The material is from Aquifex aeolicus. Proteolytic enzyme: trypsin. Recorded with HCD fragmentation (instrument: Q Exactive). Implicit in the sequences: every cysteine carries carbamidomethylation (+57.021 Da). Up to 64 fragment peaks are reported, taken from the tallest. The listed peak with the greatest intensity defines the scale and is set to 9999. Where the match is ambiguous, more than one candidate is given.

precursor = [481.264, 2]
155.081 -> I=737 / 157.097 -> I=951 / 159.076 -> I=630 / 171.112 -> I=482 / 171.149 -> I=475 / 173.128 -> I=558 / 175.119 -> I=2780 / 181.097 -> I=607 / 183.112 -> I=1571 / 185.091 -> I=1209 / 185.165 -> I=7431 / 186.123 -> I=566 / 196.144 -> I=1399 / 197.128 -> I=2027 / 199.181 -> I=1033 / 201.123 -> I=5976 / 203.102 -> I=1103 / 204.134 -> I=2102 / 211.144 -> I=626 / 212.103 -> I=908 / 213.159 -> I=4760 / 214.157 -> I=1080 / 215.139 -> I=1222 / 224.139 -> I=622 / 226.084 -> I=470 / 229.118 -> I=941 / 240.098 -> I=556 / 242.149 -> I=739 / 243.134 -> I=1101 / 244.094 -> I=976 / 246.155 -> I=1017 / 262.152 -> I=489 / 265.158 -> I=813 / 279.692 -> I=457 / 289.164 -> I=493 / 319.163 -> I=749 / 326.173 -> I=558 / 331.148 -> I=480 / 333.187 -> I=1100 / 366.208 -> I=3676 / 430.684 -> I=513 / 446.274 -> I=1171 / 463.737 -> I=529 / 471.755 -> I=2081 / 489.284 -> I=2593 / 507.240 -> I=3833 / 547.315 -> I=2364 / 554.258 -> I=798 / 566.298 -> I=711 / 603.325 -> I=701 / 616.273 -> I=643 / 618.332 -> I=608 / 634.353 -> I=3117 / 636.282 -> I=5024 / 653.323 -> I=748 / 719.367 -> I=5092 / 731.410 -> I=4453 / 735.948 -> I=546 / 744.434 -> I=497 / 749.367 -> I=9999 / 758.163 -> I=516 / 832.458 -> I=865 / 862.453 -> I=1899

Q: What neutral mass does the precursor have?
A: 960.513 Da, where the mass equals 2 times (m/z − 1.00728).

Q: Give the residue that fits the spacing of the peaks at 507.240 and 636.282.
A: Difference 129.042, in line with glutamate (E) (residue mass 129.043).

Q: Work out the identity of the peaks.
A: 204.134 is y(2), 319.163 is y(3), 507.240 is y(5), 636.282 is y(6), 749.367 is y(7), 862.453 is y(8), 213.159 is b(2), 186.123 is y(2)-H2O, 185.165 is a(2)

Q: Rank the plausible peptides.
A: VLIESTDGK
Confidence in the match: confident
Also possible: none

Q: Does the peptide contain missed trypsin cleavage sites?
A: None present.